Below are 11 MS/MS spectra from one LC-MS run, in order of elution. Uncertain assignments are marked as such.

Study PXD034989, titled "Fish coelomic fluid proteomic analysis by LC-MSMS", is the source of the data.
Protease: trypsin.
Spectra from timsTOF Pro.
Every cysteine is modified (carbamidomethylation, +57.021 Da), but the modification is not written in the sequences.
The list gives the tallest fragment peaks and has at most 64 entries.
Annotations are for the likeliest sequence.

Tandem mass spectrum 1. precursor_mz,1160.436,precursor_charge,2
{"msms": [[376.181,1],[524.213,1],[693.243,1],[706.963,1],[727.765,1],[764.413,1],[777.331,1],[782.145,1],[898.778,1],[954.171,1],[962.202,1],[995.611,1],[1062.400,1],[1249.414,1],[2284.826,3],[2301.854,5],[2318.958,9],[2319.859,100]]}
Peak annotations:
- y3, 376.181
- precursor, 2319.859
Call: EQQCSDGSDEENCEYLNDK
How sure: 60%

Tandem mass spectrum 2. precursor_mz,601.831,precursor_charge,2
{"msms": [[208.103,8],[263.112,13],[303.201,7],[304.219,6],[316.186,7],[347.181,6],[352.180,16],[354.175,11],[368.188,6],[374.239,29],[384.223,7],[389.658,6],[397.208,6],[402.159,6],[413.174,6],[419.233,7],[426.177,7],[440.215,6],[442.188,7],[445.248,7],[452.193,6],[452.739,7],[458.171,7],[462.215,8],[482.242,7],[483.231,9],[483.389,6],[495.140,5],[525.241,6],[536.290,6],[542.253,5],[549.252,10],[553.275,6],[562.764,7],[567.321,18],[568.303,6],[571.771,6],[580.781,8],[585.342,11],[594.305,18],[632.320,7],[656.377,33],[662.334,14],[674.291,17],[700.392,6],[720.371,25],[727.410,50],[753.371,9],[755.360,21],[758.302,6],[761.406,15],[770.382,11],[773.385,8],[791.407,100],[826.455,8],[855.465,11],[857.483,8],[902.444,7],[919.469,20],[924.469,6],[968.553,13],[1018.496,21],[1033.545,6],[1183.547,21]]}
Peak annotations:
- y3, 303.201
- y4, 374.239
- y7, 720.371
- y8, 791.407
- y9, 919.469
- y7-NH3^2, 352.180
- y8-CH4SO, 727.410
- y9-CH4SO, 855.465
- y9-NH3, 902.444
- y10-CH4SO, 968.553
- int. LQAA, 384.223
Call: AVLQAAQM[Oxidation]AGVK
How sure: 90%
Chemical formula: C51H91N15O16S; Matched intensity: 37%; Cleavages seen: 5 of 11; Stretches of unproven order: A1-L3, A6-M8, G10-K12

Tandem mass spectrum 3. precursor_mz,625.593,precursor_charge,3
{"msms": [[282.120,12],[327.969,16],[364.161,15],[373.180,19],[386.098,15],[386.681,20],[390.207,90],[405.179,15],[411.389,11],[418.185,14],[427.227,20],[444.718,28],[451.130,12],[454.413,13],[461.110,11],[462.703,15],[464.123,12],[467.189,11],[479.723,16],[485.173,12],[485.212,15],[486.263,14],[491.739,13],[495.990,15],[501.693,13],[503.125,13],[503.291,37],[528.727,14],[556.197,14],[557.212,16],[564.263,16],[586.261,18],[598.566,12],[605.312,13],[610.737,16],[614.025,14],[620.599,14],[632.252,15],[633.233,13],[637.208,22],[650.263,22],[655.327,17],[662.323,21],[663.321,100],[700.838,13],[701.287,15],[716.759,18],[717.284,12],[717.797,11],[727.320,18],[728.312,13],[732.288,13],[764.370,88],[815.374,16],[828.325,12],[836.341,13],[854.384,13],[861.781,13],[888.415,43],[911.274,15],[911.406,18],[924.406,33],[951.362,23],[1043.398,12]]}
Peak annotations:
- y4, 390.207
- y5, 503.291
- y6, 663.321
- y7, 764.370
- y8, 924.406
- y8^2, 462.703
- b6, 650.263
- b7, 836.341
- b8, 951.362
- b9^2, 556.197
- y4-NH3, 373.180
- y5-NH3, 486.263
- b5-H2O, 485.212
- b6-CH4SO, 586.261
- b6-H2O, 632.252
- b6-NH3, 633.233
- b8-H2O^2, 467.189
- int. DGMM[Oxidation], 451.130
Call: AKDGMM[Oxidation]WDCTCIGSAR
How sure: 45%
Other candidates: AKDGM[Oxidation]MWDCTCIGSAR (confidence 45%)
Same sequence; the site is what is uncertain.

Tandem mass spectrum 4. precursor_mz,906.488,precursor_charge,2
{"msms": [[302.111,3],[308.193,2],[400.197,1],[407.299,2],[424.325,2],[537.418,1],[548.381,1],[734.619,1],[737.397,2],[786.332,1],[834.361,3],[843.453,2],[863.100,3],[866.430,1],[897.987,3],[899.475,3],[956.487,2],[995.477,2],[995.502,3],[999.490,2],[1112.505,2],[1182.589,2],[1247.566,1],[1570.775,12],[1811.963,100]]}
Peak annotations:
- y6, 737.397
- y7, 866.430
- y8, 995.477
- y10, 1247.566
- y13, 1570.775
- b5-NH3, 548.381
- precursor-NH3^2, 897.987
- precursor, 1811.963
Call: KLPILHDEEYALQSR
How sure: 90%
Chemical formula: C81H130N22O25; Matched intensity: 78%; Cleavages seen: 5 of 14; Stretches of unproven order: K1-L2, P3-L5, H6-D7, Y10-R15

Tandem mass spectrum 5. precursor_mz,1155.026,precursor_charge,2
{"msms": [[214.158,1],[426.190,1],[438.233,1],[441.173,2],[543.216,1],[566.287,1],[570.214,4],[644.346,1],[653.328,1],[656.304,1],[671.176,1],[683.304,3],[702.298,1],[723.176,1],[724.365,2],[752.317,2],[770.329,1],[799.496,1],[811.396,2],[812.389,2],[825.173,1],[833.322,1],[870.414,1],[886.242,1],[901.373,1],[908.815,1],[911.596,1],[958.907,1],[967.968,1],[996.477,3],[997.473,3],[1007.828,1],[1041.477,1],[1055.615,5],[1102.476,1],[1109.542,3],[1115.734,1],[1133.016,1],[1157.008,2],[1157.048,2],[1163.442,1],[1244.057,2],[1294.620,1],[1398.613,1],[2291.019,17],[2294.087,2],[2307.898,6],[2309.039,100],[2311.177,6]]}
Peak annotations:
- y3, 438.233
- y5, 566.287
- y6, 653.328
- y7, 724.365
- y8, 811.396
- y10, 996.477
- y11, 1109.542
- y13, 1294.620
- y17^2, 870.414
- b4, 441.173
- b5, 570.214
- b6, 683.304
- b7, 770.329
- b8, 901.373
- b7-H2O, 752.317
- precursor, 2309.039
- y10 M+1, 997.473
Call: DPNNELSMNGQLGQSASAGYQK
How sure: 90%
Chemical formula: C94H149N29O37S; Matched intensity: 65%; Cleavages seen: 13 of 21; Stretches of unproven order: D1-N4, G10-Q11, G13-Q14, A18-G19, Y20-K22

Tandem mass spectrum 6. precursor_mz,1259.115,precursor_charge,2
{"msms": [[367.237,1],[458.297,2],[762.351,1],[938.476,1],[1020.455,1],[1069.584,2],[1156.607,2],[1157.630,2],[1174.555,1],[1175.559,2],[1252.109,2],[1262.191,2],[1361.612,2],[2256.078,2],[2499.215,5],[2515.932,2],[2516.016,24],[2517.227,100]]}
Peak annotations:
- y4, 458.297
- y10, 1069.584
- y11, 1156.607
- b9, 1020.455
- b12, 1361.612
- b21-H2O, 2256.078
- precursor, 2517.227
Call: AVSQM[Oxidation]VEQMNQVSPQGTEVTLPK
How sure: 30%
Other candidates: AVSQMVEQM[Oxidation]NQVSPQGTEVTLPK (confidence 30%)
Same sequence; the site is what is uncertain.

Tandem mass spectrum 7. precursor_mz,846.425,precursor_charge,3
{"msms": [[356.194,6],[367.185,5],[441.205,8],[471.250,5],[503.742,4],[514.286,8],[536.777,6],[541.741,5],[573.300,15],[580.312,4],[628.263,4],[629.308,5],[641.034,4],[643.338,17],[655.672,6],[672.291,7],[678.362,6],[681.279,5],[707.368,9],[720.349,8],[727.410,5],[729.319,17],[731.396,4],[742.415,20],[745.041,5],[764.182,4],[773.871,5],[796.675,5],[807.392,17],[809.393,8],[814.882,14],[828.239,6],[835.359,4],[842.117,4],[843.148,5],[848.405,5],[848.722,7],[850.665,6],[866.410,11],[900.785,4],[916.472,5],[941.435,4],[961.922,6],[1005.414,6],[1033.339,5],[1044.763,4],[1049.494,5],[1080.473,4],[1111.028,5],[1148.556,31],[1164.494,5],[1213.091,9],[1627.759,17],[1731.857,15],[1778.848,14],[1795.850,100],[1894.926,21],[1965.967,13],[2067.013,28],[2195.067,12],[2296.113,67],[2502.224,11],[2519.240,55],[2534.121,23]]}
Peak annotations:
- y9, 941.435
- y15, 1627.759
- y17, 1795.850
- y18, 1894.926
- y19, 1965.967
- y20, 2067.013
- y21, 2195.067
- y22, 2296.113
- y22^2, 1148.556
- b4, 471.250
- b6, 643.338
- b7, 742.415
- y3-H2O, 441.205
- y8-H2O, 866.410
- y17-CH4SO, 1731.857
- y17-NH3, 1778.848
Call: IQTQTAVPAPTNLNFGGVGPDHM[Oxidation]R
How sure: 90%
Chemical formula: C109H173N33O35S; Matched intensity: 51%; Cleavages seen: 8 of 23; Stretches of unproven order: I1-Q2, P8-A9, P10-F15, G16-R24

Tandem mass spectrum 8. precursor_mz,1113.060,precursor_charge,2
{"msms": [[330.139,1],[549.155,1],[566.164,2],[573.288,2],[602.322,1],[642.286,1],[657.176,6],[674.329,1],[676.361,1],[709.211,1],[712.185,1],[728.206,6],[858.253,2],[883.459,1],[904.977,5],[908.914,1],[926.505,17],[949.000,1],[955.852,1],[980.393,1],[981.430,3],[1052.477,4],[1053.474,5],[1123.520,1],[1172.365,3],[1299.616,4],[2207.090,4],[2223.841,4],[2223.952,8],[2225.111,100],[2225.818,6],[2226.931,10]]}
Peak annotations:
- y5, 602.322
- y8, 926.505
- y16^2, 904.977
- b3, 330.139
- b6, 642.286
- b12, 1299.616
- y12-H2O^2, 676.361
- precursor, 2225.111
Call: SNQSPQLTSNEIPQVDLAQR
How sure: 90%
Chemical formula: C92H153N29O35; Matched intensity: 63%; Cleavages seen: 5 of 19; Stretches of unproven order: S1-Q3, P5-Q6, L7-I12, P13-V15, D16-R20

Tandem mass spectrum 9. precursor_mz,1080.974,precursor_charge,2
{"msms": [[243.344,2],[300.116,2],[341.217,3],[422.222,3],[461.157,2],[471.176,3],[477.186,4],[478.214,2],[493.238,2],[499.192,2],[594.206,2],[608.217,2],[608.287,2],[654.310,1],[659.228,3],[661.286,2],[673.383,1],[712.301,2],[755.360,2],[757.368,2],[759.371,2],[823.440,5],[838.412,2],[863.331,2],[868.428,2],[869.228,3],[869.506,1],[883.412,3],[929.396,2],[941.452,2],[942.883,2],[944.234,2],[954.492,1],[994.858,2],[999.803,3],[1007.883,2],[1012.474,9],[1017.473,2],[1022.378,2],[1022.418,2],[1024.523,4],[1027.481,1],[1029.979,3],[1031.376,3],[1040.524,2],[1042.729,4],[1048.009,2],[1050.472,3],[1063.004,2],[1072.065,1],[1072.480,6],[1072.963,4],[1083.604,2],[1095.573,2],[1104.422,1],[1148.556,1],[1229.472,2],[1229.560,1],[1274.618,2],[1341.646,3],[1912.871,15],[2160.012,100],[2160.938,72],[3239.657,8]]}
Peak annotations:
- y3, 341.217
- y8, 941.452
- y9, 1012.474
- y12, 1341.646
- y17, 1912.871
- b4, 477.186
- b5, 608.217
- precursor-NH3^2, 1072.480
- precursor, 2160.938
Call: M[Oxidation]TPMMPDSIEANEDIEPPK
How sure: 75%
Other candidates: MTPM[Oxidation]MPDSIEANEDIEPPK (confidence 10%)
Same sequence; the site is what is uncertain.

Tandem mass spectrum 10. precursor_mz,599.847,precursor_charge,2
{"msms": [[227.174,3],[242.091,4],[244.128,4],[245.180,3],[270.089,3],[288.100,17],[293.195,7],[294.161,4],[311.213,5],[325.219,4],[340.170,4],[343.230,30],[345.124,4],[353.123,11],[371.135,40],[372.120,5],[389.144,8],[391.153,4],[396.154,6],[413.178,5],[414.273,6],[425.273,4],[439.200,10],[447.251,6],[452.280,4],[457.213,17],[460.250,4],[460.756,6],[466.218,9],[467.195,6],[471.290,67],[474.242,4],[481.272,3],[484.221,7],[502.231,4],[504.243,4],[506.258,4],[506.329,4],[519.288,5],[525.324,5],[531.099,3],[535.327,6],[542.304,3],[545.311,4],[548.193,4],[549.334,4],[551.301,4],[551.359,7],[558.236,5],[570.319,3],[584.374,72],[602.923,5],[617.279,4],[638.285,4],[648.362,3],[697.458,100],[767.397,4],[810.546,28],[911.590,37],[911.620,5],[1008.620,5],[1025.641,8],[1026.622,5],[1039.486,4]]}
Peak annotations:
- y4, 414.273
- y5, 471.290
- y6, 584.374
- y7, 697.458
- b4, 502.231
- b4-H2O, 484.221
Call: M[Oxidation]EKPLIGIPGK
How sure: 45%

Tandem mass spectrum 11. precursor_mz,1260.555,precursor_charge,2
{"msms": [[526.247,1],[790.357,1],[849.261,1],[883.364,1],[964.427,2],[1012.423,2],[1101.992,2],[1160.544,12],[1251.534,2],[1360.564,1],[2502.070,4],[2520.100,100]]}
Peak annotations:
- y4, 526.247
- y6, 790.357
- y8, 964.427
- y10, 1160.544
- y19^2, 1101.992
- b7, 883.364
- b11, 1360.564
- b8-H2O, 1012.423
- precursor-H2O^2, 1251.534
- precursor, 2520.100
Call: WMSTFTEFGCIPVSSTYYTDK
How sure: 90%
Chemical formula: C115H162N24O36S2; Matched intensity: 96%; Cleavages seen: 6 of 20; Stretches of unproven order: W1-M2, S3-E7, F8-I11, P12-V13, T16-Y17, Y18-K21